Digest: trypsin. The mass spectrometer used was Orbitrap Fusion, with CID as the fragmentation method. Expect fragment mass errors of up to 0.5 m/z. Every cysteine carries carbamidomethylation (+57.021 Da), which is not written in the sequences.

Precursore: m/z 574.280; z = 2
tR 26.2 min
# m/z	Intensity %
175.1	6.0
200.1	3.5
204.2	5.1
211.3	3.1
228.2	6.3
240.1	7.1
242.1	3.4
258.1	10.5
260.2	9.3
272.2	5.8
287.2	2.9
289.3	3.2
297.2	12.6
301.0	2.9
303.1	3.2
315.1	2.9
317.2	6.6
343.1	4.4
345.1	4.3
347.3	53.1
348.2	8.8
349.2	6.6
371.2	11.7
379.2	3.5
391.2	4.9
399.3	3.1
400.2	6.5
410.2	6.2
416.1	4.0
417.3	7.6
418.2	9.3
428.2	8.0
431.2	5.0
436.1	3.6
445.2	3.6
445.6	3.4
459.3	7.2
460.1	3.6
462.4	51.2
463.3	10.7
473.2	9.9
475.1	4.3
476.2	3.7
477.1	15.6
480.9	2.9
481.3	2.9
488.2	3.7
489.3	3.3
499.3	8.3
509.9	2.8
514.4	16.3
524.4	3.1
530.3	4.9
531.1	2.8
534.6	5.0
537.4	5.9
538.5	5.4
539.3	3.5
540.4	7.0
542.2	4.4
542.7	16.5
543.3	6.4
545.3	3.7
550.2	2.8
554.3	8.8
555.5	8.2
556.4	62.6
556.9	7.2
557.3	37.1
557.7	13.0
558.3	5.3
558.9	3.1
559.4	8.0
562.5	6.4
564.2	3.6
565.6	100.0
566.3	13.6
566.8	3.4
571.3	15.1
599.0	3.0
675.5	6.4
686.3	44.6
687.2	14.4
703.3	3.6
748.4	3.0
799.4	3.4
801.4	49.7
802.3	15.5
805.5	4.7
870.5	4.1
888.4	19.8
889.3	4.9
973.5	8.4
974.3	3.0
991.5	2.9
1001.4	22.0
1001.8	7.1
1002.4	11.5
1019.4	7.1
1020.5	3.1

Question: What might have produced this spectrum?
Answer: RGEIDDDSLK - 99%

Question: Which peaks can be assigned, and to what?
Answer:
- y2, 260.2
- y3, 347.3
- y4, 462.4
- y7, 805.5
- y9, 991.5
- b3, 343.1
- b5, 571.3
- b6, 686.3
- b7, 801.4
- b8, 888.4
- b9, 1001.4
- y5-H2O, 559.4
- b5-NH3, 554.3
- a4, 428.2
- y9-H2O or a9, 973.5
- precursor-H2O 2+, 565.6
- y4 13C, 463.3
- b6 13C, 687.2
- b7 13C, 802.3
- b8 13C, 889.3

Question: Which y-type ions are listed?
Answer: y2, y3, y4, y7 and y9.

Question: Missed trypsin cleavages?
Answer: 1, on the C-terminal side of R1.

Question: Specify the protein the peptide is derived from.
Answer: Glutamine--fructose-6-phosphate aminotransferase [isomerizing] (AB1Y20_008661, A0AB34IR50), residues 452 to 461.

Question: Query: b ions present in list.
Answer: b3, b5, b6, b7, b8 and b9.